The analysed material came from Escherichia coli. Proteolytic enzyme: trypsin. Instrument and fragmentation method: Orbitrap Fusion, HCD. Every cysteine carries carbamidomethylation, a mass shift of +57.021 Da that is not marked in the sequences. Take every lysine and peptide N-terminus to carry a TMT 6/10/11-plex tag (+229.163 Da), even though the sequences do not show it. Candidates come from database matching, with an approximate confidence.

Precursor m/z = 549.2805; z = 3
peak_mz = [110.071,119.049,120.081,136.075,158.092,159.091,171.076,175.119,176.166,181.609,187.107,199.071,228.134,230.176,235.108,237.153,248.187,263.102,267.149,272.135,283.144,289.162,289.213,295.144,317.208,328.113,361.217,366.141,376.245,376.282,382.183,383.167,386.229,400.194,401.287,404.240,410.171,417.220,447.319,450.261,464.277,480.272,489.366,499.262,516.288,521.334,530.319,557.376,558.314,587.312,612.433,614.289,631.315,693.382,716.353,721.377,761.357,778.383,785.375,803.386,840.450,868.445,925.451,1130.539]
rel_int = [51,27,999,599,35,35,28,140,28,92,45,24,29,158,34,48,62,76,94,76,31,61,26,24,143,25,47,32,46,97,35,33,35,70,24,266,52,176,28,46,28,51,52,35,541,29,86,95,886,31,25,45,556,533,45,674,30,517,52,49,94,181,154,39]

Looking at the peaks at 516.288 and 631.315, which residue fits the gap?
Subtraction gives 115.027, which matches the residue mass of aspartate (D) (115.027).

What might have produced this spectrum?
1) SSPGYFFDVQNR (very strong, 99%)

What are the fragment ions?
120.08 [imm F]; 721.38 [b5]; 136.08 [imm Y]; 631.32 [y5]; 516.29 [y4]; 778.38 [y6]; 868.45 [b6]; 417.22 [y3]; 925.45 [y7]; 175.12 [y1]; 267.15 [internal-FF-CO]; 840.45 [a6]; 263.10 [internal-FD]; 272.14 [y2-NH3]; 400.19 [y3-NH3]; 289.16 [y2]; 410.17 [internal-FFD]; 614.29 [y5-NH3]; 1130.54 [b8]; 499.26 [y4-NH3]; 158.09 [y1-NH3]; 235.11 [internal-FD-CO]; 761.36 [y6-NH3]; 228.13 [internal-VQ]; 295.14 [internal-FF]

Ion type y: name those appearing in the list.
y1, y2, y3, y4, y5, y6 and y7.

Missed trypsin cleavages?
It has none.

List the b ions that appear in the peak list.
b5, b6 and b8.

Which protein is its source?
Hydrogenase-1 large chain (hyaB, P0ACD8), residues 158 to 169.